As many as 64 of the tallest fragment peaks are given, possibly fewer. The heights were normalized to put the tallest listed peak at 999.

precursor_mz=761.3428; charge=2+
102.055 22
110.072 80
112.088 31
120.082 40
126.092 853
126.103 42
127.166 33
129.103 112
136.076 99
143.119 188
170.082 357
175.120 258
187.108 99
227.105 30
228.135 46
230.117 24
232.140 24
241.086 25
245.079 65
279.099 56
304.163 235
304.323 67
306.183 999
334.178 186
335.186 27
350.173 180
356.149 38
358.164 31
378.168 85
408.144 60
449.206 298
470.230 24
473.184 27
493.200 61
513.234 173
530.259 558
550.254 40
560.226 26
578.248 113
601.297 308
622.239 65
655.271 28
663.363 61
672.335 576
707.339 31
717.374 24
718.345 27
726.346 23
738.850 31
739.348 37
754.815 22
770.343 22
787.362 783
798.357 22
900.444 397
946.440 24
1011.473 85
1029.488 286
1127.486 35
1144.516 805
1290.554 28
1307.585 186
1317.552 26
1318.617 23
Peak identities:
| m/z | ion |
|---|---|
| 175.120 | y1 |
| 304.163 | y2 |
| 530.259 | y4 |
| 601.297 | y5 |
| 672.335 | y6 |
| 787.362 | y7 |
| 900.444 | y8 |
| 1029.488 | y9 |
| 1144.516 | y10 |
| 1307.585 | y11 |
| 378.168 | b2 |
| 493.200 | b3 |
| 622.239 | b4 |
| 513.234 | y4-NH3 |
| 770.343 | y7-NH3 |
| 1011.473 | y9-H2O |
| 1127.486 | y10-NH3 |
| 1290.554 | y11-NH3 |
| 187.108 | a1 |
| 350.173 | a2 |
| 227.105 | int(PE) |
| 245.079 | int(DE) |
| 279.099 | int(YD) |
| 356.149 | int(PEE) |
| 358.164 | int(DEI) |
| 408.144 | int(YDE) |
| 473.184 | int(DEID) |
| 102.055 | imm(E) |
| 112.088 | imm(R-NH3) |
| 136.076 | imm(Y) |
Shortlist:
- K[+86.0004]YDEIDAAPEER | 99%
Modified residues: malonylation on K1 | Elemental formula: C64H96N16O27 | Calculated monoisotopic mass: 1520.6631 Da | Matched intensity: 59% | Backbone bonds with an ion: 10 of 11 | Order not shown by the fragments: P9-E10

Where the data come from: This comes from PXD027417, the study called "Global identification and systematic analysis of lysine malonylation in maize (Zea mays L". Source organism: Zea mays. Sample conditions: strain: Qingnong-11; material: young leaves; time: four-leaf stage; setting: greenhouse, 25 °C; extract: anti-malonyllysine antibody enrichment of tryptic peptides. Cleaved with trypsin. The peptide ions were fragmented by HCD; the mass spectrometer was Q Exactive Plus.